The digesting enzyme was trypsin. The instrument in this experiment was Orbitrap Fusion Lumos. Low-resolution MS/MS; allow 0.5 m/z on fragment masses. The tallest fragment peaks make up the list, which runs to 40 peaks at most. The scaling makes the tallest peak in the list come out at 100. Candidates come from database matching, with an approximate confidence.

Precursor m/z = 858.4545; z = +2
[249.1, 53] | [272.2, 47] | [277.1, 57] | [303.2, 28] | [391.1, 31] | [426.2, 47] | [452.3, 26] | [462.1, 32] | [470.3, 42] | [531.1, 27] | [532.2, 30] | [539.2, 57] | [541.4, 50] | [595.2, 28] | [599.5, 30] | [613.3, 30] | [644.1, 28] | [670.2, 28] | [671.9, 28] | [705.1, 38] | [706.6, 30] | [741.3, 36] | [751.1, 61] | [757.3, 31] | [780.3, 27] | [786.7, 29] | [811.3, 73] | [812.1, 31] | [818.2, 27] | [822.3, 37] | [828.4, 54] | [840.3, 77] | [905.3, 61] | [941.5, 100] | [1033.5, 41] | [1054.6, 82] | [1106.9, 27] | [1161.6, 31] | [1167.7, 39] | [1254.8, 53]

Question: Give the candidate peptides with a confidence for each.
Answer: M[Oxidation]ENASLLLSSLAHVSK
Conf.: 99%
Also possible: -

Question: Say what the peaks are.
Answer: 941.5 [y9] | 1054.6 [y10] | 277.1 [b2] | 828.4 [y8] | 249.1 [a2] | 1254.8 [y12] | 541.4 [y5] | 470.3 [y4] | 1167.7 [y11] | 741.3 [y7] | 462.1 [b4] | 391.1 [b3] | 757.3 [b7-H2O] | 532.2 [b5-NH3] | 644.1 [b6-H2O] | 531.1 [b5-H2O] | 452.3 [y4-H2O]

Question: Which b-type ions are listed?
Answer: b2, b3 and b4.

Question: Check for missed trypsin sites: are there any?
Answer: No site was missed.

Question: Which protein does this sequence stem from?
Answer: Podocin (NPHS2, Q9NP85), residues 197 to 212.